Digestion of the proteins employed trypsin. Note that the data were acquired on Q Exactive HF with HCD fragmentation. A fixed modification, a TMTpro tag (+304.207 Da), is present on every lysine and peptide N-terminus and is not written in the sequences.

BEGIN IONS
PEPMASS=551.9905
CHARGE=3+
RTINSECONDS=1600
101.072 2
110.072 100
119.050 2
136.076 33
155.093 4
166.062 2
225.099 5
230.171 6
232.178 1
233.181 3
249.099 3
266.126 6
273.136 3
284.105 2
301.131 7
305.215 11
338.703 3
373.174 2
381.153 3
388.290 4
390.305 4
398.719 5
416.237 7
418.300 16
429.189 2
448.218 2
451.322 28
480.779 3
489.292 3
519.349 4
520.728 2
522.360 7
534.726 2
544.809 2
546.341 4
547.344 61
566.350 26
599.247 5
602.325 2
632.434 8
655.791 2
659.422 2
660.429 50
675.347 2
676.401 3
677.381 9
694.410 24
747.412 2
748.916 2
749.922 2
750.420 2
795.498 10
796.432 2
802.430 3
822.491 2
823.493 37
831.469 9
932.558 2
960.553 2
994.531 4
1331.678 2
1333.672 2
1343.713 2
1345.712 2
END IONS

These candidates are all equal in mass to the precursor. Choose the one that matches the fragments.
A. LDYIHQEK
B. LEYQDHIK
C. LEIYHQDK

LEIYHQDK (C).

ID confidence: 99%
Fragment annotation: 451.322 = y1 | 566.350 = y2 | 694.410 = y3 | 831.469 = y4 | 416.237 = y4²⁺ | 994.531 = y5 | 418.300 = b1 | 547.344 = b2 | 660.429 = b3 | 823.493 = b4 | 960.553 = b5 | 480.779 = b5²⁺ | 544.809 = b6²⁺ | 602.325 = b7²⁺ | 676.401 = y3-H2O | 677.381 = y3-NH3 | 338.703 = y3-H2O²⁺ | 390.305 = a1 | 519.349 = a2 | 632.434 = a3 | 795.498 = a4 | 932.558 = a5 | 266.126 = internal HQ | 273.136 = internal YH-CO | 301.131 = internal YH | 381.153 = internal HQD | 429.189 = internal YHQ | 101.072 = immonium Q | 110.072 = immonium H | 136.076 = immonium Y | 305.215 = cleaved tag